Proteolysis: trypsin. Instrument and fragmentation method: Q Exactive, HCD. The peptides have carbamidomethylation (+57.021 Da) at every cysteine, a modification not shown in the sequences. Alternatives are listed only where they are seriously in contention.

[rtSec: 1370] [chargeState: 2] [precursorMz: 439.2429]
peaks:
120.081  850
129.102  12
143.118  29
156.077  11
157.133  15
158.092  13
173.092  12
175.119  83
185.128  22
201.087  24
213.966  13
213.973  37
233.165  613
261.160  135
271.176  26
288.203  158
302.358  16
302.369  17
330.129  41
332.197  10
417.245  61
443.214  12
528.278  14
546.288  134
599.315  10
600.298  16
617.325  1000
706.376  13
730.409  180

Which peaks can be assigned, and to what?
120.081 → imm F
157.133 → int(LA-28)
158.092 → y1-17
173.092 → int(AE-28)
175.119 → y1
185.128 → int(LA)
201.087 → int(AE)
233.165 → a2
261.160 → b2
271.176 → y2-17
288.203 → y2
330.129 → int(AEE)
332.197 → b3
417.245 → y3
443.214 → int(LAEE)
528.278 → y4-18
546.288 → y4
599.315 → y5-18
600.298 → y5-17
617.325 → y5
730.409 → y6

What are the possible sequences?
  FLAEEIR: near certain, 99%

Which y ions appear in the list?
y1, y2, y3, y4, y5 and y6.

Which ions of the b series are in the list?
b2 and b3.